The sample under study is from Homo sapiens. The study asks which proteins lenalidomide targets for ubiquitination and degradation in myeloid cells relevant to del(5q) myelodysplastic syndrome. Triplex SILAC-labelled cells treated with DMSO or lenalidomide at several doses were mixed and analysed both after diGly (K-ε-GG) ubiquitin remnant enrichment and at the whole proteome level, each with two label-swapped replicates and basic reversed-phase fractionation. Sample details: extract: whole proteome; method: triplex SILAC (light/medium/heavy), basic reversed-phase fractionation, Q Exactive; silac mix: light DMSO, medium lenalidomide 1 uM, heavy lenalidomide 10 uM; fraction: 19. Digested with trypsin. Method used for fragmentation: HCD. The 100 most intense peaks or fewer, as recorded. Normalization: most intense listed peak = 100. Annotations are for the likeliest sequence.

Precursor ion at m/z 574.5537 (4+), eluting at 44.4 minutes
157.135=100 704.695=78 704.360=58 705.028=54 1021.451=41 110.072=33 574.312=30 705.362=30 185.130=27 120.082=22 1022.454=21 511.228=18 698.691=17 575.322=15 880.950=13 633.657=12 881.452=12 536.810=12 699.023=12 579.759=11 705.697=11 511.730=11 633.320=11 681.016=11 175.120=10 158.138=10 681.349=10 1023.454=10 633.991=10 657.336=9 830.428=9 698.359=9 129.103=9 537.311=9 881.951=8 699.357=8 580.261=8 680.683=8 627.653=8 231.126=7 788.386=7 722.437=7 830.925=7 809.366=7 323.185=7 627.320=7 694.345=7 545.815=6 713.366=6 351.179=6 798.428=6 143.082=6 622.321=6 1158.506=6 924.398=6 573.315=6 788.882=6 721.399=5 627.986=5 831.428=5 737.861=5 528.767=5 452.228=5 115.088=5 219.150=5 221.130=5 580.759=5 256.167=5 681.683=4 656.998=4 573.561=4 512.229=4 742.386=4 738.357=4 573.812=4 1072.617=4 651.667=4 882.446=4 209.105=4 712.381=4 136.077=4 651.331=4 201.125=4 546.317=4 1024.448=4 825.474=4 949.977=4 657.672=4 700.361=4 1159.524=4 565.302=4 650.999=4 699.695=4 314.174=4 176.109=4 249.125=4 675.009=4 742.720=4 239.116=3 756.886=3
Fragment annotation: 175.120 is y1, 565.302 is y4, 694.345 is y5, 809.366 is y6, 924.398 is y7, 1021.451 is y8, 511.228 is y8^2, 1158.506 is y9, 579.759 is y9^2, 756.886 is y12^2, 830.428 is y13^2, 880.950 is y14^2, 633.320 is y15^3, 656.998 is y16^3, 680.683 is y17^3, 704.360 is y18^3, 185.130 is b2, 256.167 is b3, 157.135 is a2, 115.088 is int. AA-CO, 143.082 is int. AA, 209.105 is int. AH, 221.130 is int. TF-CO, 239.116 is int. HT, 249.125 is int. TF, 351.179 is int. AAAH, 110.072 is imm H, 120.082 is imm F, 158.138 is a2 isotope, 511.730 is y8^2 isotope, 512.229 is y8^2 2nd isotope, 580.261 is y9^2 isotope, 580.759 is y9^2 2nd isotope, 633.657 is y15^3 isotope, 633.991 is y15^3 2nd isotope, 657.336 is y16^3 isotope, 657.672 is y16^3 2nd isotope, 681.016 is y17^3 isotope, 681.349 is y17^3 2nd isotope, 681.683 is y17^3 3rd isotope, 704.695 is y18^3 isotope, 705.028 is y18^3 2nd isotope, 705.362 is y18^3 3rd isotope, 830.925 is y13^2 isotope, 831.428 is y13^2 2nd isotope, 881.452 is y14^2 isotope, 881.951 is y14^2 2nd isotope, 882.446 is y14^2 3rd isotope, 1022.454 is y8 isotope, 1023.454 is y8 2nd isotope, 1024.448 is y8 3rd isotope
Proposed peptide: AIAAAHTFLLKHPDDEMMKR 99%
PTMs: none; Chemical formula: C101H163N29O28S2; Monoisotopic mass: 2294.1664 Da; Precursor mass error: +8.4 ppm; Matched intensity: 70%; Protein: Cartilage-associated protein (CRTAP, O75718); Protein's organism: Homo sapiens; Residues whose order the peaks leave open: A1-I2, L9-K11, M17-K19